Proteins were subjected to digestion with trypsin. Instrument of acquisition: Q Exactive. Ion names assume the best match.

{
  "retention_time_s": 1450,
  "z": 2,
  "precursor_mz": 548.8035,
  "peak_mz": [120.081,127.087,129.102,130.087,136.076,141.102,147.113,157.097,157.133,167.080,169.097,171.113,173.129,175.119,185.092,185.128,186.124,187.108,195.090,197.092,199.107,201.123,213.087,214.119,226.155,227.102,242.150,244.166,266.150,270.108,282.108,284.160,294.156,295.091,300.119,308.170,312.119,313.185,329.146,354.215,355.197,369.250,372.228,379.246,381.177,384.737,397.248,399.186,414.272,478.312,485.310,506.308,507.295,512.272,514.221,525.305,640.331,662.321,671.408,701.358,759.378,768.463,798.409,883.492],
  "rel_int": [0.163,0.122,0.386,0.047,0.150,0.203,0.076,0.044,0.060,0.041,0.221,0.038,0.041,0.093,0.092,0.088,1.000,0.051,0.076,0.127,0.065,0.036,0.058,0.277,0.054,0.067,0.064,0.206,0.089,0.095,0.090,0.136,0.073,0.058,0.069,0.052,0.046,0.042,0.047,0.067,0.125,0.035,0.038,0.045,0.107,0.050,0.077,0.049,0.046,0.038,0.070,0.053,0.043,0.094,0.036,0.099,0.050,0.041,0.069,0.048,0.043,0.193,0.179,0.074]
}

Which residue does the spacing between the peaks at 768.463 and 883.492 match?
The gap comes to 115.029. The residue that fits is aspartate (D), residue mass 115.027.

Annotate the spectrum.
* 147.113 = y1
* 244.166 = y2
* 372.228 = y3
* 485.310 = y4
* 671.408 = y6
* 768.463 = y7
* 384.737 = y7 2+
* 883.492 = y8
* 214.119 = b2
* 329.146 = b3
* 129.102 = y1-H2O
* 130.087 = y1-NH3
* 226.155 = y2-H2O
* 354.215 = y3-H2O
* 355.197 = y3-NH3
* 197.092 = b2-NH3
* 312.119 = b3-NH3
* 186.124 = a2
* 266.150 = internal-PSV-H2O
* 282.108 = internal-DPS-H2O
* 284.160 = internal-PSV
* 300.119 = internal-DPS
* 397.248 = internal-PSVL
* 399.186 = internal-VDPS
* 525.305 = internal-PSVLQ

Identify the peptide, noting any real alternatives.
- NVDPSVLQPK [0.99]

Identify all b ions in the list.
b2 and b3.

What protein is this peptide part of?
SMP domain-containing protein (AA0117_g7295, A0A177DEP0, Alternaria alternata), residues 120 to 129.

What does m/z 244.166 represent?
The peak at m/z 244.166 belongs to y2, i.e. the last 2 residues (PK), charge 1+.

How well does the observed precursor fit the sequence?
Theory gives m/z 548.8035; the error is then 0.0 ppm.